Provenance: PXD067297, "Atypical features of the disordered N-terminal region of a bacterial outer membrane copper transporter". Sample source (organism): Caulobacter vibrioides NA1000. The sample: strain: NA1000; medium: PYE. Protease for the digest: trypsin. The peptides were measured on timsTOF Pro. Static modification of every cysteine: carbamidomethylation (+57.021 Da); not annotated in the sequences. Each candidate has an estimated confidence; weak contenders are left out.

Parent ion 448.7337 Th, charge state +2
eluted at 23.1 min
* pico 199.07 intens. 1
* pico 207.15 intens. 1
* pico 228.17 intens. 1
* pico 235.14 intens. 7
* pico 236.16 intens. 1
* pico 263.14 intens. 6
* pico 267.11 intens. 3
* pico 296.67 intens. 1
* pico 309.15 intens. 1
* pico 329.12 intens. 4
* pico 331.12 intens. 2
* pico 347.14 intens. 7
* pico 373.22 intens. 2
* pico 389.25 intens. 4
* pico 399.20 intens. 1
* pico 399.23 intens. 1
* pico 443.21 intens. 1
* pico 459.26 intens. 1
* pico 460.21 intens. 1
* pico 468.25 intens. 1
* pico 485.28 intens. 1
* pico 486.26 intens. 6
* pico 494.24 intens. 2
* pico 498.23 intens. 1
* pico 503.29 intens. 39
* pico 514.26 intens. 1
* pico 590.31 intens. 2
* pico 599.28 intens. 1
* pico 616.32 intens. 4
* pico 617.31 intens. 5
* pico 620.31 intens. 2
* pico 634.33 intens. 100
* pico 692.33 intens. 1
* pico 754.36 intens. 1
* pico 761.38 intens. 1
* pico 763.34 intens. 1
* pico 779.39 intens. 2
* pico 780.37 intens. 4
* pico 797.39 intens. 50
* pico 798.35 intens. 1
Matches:
* VYMNTLR | near certain, 99%
Modified residues: none | Formula: C39H65N11O11S | Intensity explained: 86% | Bond coverage: 4 of 6 | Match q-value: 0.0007 | Protein: TonB-dependent receptor (CCNA_01859, A0A0H3C8C8) | Species: Caulobacter vibrioides | Neutral mass: 895.453 Da | Cleavage: one end was not made by the enzyme | Order taken from the database: T5-R7
Labelled peaks:
235.14,a2
263.14,b2
309.15,y5-17(2+)
347.14,internal MNT
389.25,y3
399.20,y6(2+)
485.28,y4-18
486.26,y4-17
503.29,y4
616.32,y5-18
617.31,y5-17
634.33,y5
779.39,y6-18
780.37,y6-17
797.39,y6